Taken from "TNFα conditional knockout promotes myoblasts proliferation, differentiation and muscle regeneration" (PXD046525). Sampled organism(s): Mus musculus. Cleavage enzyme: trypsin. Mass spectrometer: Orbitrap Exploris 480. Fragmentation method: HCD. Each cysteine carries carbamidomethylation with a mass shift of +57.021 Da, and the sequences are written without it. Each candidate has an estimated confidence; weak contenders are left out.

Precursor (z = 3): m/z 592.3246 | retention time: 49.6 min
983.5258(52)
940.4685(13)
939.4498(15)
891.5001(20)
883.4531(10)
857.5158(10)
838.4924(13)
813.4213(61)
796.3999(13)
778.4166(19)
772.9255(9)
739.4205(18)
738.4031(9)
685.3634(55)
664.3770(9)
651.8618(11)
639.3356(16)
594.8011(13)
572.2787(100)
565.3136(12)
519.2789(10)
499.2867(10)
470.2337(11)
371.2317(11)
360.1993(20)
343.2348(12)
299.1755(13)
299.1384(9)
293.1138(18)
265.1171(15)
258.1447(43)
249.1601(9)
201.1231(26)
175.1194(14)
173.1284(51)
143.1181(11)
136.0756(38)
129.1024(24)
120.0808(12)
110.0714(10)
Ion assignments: 175.12 (y1 +R); 739.42 (y7); 838.49 (y8 +V); 651.86 (y12++); 772.93 (y14++ +LE); 664.38 (y6-H2O); 110.07 (immonium H)
Peptide: ETLEVEHVVGSGILHR
Estimated probability: 0.90
Chemical formula: C77H127N23O25
Precursor mass error: +8.2 ppm
Share of listed intensity explained: 10%
Observed mass: 1773.952 Da